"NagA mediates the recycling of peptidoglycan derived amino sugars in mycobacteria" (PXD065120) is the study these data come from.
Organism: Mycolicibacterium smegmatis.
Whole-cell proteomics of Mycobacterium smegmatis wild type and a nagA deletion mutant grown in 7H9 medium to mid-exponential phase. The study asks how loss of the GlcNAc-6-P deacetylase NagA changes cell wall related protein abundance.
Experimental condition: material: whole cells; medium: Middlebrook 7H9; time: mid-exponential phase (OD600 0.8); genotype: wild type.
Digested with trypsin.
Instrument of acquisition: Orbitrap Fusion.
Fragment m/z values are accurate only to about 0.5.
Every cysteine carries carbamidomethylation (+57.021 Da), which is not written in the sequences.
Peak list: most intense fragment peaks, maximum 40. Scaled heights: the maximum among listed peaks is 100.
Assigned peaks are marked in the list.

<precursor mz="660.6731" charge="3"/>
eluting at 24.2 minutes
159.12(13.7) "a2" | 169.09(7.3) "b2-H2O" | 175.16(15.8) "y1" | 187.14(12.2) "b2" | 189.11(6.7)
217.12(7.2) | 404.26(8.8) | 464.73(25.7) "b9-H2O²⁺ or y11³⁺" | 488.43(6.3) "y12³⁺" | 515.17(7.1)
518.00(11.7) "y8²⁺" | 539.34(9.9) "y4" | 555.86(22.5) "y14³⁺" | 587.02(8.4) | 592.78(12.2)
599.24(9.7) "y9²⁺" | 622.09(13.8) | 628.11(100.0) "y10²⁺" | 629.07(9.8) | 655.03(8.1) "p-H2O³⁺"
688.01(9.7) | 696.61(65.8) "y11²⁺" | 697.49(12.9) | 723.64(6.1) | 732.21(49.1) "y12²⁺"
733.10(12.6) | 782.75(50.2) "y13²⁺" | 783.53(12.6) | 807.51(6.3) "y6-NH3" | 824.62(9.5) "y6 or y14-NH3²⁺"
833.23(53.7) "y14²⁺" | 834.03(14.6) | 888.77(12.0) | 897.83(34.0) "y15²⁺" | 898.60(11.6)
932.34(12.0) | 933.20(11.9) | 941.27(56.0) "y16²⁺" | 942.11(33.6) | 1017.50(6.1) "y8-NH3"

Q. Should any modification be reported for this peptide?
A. No modifications to list.

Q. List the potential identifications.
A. VSETTAHGYPIREHINR [99%]

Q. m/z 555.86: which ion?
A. The ion at m/z 555.86 is y14³⁺, corresponding to the last 14 residues (TTAHGYPIREHINR), charge 3+.

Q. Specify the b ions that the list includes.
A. b2.

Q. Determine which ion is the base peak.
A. What appears at m/z 628.11 is y10²⁺, namely the last 10 residues (GYPIREHINR), charge 2+.

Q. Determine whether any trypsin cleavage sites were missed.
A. 1 skipped, after R12.